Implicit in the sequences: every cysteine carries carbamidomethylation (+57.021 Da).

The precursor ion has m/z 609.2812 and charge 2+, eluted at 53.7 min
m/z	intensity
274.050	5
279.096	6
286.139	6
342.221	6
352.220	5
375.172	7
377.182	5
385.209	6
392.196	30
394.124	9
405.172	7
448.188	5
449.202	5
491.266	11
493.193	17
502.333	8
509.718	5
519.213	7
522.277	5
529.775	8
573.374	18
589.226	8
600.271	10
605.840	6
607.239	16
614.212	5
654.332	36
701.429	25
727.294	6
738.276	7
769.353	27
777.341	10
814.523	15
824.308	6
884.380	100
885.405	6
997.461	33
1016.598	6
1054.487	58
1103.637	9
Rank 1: YGIDDYVNMK
Match confidence: 99%
Next best: nothing close
Chemical formula: C54H80N12O18S; Calculated mass: 1216.5434 Da; Precursor mass error: +3.6 ppm; Matched intensity: 64%; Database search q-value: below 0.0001; Precursor neutral mass: 1216.548 Da; Order not shown by the fragments: N8-K10
Fragment assignments: 279.096 [int DY], 286.139 [int GID], 375.172 [y3-NH3], 377.182 [int YVN], 392.196 [y3], 394.124 [int DDY], 449.202 [b4], 491.266 [y4], 493.193 [int DDYV], 600.271 [precursor-H2O²⁺], 654.332 [y5], 727.294 [b6], 769.353 [y6], 884.380 [y7], 997.461 [y8], 1054.487 [y9]

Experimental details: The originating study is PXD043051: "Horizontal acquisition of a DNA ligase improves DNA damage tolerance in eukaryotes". The sample was prepared from Adineta vaga. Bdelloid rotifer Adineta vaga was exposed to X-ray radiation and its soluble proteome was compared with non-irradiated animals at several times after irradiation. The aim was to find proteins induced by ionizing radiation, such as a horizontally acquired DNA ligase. Sample conditions: material: whole animal soluble protein extract. The proteins underwent trypsin digestion. Acquisition instrument: timsTOF Pro.